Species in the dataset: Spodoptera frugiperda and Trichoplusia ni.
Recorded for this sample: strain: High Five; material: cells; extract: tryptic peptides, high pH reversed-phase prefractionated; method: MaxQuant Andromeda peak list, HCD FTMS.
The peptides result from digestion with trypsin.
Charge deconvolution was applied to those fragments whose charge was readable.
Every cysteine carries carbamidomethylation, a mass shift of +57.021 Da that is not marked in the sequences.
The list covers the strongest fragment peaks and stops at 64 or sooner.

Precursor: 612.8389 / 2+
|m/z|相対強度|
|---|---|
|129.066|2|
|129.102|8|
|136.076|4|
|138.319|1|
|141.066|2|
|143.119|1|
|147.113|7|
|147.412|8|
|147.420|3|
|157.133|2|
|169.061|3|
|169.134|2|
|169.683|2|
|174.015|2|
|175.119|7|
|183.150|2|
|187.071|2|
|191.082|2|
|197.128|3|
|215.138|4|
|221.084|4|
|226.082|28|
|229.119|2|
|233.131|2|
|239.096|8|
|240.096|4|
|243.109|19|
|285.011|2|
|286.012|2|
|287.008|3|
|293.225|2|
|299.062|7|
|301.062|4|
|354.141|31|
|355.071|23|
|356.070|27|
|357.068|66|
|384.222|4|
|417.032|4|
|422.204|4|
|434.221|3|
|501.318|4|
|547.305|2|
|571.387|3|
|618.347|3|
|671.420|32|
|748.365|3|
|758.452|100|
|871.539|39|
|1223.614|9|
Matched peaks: y1 +R = 175.119, y4 +NVL = 501.318, y6 +GL = 671.420, y7 +S = 758.452, y8 +I = 871.539, b2 +D[Dehydrated]A = 169.061, b3 +G = 226.082, b4 +Q = 354.141, a2 = 141.066, internal AG = 129.066, internal GLNV = 384.222
Leading candidate: D[Dehydrated]AGQISGLNVLR
Conf.: more likely than not